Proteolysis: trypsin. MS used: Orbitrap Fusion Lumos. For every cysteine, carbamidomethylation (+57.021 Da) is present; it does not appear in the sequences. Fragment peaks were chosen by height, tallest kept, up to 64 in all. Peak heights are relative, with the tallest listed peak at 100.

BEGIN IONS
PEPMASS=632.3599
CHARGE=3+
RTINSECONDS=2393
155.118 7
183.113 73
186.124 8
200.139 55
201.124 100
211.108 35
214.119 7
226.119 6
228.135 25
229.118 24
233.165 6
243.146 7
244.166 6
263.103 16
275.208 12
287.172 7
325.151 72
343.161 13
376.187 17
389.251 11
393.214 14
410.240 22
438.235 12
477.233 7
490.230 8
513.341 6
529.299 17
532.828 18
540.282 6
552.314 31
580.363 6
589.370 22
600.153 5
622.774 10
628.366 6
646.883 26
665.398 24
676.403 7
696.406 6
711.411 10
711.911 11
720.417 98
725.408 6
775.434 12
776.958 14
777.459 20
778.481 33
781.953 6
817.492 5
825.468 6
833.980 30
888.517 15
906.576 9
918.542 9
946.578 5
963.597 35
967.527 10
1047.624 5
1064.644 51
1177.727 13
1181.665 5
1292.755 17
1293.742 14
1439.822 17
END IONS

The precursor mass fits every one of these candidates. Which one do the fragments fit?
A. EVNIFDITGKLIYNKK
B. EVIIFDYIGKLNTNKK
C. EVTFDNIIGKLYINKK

Candidate A: EVNIFDITGKLIYNKK.

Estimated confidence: 99%
Annotated peaks:
  201.124 a2
  720.417 y12++
  325.151 b3-H2O
  200.139 NI-CO internal
  1064.644 y9
  211.108 b2-H2O
  963.597 y8
  778.481 y6
  552.314 y4
  833.980 y14++
  646.883 y11++
  228.135 NI internal
  665.398 y5
  229.118 b2
  589.370 y10++
  777.459 y13++ 13C
  532.828 y9++
  1292.755 y11
  1439.822 y12
  376.187 IFD internal
  263.103 FD internal
  776.958 y13++
  1177.727 y10
  343.161 b3
  275.208 y2
  438.235 b4-H2O
  711.911 y12-H2O++ 13C
  389.251 y3
  711.411 y12-H2O++
  906.576 y7
  186.124 GK internal
  490.230 NIFD internal
  287.172 TGK internal
  477.233 FDIT internal
  214.119 VN internal
  243.146 NK internal
  580.363 y10-H2O++
  825.468 y14-NH3++
  946.578 y8-NH3
  1047.624 y9-NH3